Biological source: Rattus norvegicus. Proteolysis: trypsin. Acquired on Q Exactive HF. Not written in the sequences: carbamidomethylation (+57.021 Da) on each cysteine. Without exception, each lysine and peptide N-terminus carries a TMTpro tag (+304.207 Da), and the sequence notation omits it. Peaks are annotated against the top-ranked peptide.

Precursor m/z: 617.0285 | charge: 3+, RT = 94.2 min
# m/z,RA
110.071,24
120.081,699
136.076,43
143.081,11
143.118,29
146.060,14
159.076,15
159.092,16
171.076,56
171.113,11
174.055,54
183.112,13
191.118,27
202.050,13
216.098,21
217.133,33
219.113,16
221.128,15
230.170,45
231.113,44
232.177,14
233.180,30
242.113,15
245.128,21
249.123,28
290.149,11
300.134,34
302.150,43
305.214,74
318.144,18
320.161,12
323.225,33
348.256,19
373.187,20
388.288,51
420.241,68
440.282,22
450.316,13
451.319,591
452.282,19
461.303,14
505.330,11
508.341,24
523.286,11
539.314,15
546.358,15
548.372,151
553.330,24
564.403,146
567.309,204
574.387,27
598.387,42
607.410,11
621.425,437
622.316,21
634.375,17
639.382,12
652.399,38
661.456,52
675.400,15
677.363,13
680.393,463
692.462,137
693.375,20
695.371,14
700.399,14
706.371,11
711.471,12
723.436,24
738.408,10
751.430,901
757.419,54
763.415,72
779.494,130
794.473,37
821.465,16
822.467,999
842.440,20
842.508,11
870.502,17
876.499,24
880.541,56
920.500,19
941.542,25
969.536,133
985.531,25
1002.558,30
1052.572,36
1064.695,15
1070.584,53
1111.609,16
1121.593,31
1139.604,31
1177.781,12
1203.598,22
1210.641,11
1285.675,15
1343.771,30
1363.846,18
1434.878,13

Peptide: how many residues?
It contains 12 residues.

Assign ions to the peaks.
F immonium 120.081; AA internal 143.081; GI-CO internal 143.118; SA internal 159.076; GI internal 171.113; AF-CO internal 191.118; SAG internal 216.098; AF internal 219.113; FT-CO internal 221.128; FT-H2O internal 231.113; FT internal 249.123; AAF internal 290.149; AFT-H2O internal 302.150; tag ion 305.214; AFT internal 320.161; b1 420.241; y1 451.319; a2 539.314; y2 564.403; b2 567.309; y3 621.425; a3 652.399; b3 680.393; y4 692.462; a4 723.436; b4 751.430; y5 779.494; a5 794.473; b5 822.467; y6 880.541; a6 941.542; b6 969.536; b7-H2O 1052.572; b7 1070.584; b8-H2O 1139.604; b9-H2O 1210.641; b10 1285.675

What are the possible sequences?
* DFLAAFTSAGIK (0.99)

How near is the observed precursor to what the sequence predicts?
The m/z calculates to 617.0287, so the error is -0.3 ppm.

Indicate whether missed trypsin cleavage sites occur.
Zero missed sites.

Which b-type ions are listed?
b1, b2, b3, b4, b5, b6, b7 and b10.